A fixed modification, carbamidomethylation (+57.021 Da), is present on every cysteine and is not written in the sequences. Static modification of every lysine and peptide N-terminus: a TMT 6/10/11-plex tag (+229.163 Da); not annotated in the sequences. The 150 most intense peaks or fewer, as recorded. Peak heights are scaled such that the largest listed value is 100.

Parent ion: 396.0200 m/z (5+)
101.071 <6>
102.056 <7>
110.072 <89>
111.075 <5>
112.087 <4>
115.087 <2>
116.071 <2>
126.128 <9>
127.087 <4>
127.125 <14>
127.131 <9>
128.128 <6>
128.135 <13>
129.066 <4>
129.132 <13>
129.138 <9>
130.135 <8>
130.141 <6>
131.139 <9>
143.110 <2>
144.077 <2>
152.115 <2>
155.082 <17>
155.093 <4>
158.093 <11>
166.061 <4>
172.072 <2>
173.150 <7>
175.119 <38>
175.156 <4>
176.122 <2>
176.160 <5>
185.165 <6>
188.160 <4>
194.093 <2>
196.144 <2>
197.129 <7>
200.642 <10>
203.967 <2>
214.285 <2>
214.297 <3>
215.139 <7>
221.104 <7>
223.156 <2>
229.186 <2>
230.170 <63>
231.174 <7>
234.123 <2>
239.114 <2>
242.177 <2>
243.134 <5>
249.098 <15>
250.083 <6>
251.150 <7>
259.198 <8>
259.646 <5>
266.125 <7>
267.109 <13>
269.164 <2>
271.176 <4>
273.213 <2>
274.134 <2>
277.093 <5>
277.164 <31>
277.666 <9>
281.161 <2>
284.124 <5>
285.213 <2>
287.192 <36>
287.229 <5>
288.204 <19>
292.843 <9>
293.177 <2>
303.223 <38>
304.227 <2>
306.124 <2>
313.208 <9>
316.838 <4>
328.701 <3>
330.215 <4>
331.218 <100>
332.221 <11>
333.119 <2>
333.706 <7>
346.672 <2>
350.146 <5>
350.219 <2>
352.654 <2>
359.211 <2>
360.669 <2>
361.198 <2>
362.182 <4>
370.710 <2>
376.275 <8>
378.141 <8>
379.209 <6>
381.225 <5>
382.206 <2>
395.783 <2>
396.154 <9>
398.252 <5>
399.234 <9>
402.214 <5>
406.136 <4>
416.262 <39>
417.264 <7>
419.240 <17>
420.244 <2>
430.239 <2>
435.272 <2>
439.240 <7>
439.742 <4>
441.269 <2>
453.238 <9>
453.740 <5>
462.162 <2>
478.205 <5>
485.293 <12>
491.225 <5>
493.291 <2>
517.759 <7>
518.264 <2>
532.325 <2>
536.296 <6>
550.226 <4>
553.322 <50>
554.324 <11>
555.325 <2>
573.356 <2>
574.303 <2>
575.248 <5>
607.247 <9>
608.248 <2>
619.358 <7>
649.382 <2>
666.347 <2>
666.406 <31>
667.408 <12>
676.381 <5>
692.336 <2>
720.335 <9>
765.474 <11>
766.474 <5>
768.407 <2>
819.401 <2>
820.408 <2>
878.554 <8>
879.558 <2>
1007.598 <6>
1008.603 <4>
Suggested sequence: TPGAM(+15.99)EHELVLHQLR
Confidence in the match: secure, 99%
PTMs: oxidation on M5
Elemental formula: C83[13C]4H143N24[15N]O25S
Precursor neutral mass: 1975.064 Da
Peak assignments: imm. Q at 101.071, imm. E at 102.056, imm. H at 110.072, imm. H isotope at 111.075, imm. R-NH3 at 112.087, tag reporter at 126.128, internal PG-CO at 127.087, tag reporter at 127.125, tag reporter at 127.131, tag reporter at 128.128, tag reporter at 128.135, internal GA at 129.066, tag reporter at 129.132, tag reporter at 129.138, tag reporter at 130.135, tag reporter at 130.141, tag reporter at 131.139, internal PG at 155.082, y_1-NH3 at 158.093, y_1 at 175.119, y_1 isotope at 176.122, internal EL-CO at 215.139, internal LH-CO at 223.156, whole tag at 230.170, whole tag isotope at 231.174, internal EH-CO at 239.114, internal EL at 243.134, internal EH-H2O at 249.098, internal LH at 251.150, internal HQ at 266.125, internal EH at 267.109, y_2-NH3 at 271.176, y_4++ at 277.164, y_4++ isotope at 277.666, y_2 at 288.204, a_1 at 303.223, a_1 isotope at 304.227, b_1 at 331.218, b_1 isotope at 332.221, y_5++ at 333.706, internal VLH at 350.219, internal EHE-H2O at 378.141, internal LHQ at 379.209, internal EHE at 396.154, y_3-H2O at 398.252, y_3-NH3 at 399.234, y_3 at 416.262, y_3 isotope at 417.264, b_3 at 485.293, y_4-NH3 at 536.296, y_4 at 553.322, y_4 isotope at 554.324, y_4 2nd isotope at 555.325, y_5-NH3 at 649.382, y_5 at 666.406, y_5 isotope at 667.408, y_6 at 765.474, y_6 isotope at 766.474, b_6-CH4SO at 768.407, y_7 at 878.554, y_7 isotope at 879.558, y_8 at 1007.598, y_8 isotope at 1008.603

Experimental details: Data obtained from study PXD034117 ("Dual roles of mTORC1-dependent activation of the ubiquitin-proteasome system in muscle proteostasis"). Species of origin: Mus musculus. Sample details: material: skeletal muscle. Digestion of the proteins employed trypsin. What were the spectra measured on? Q Exactive HF.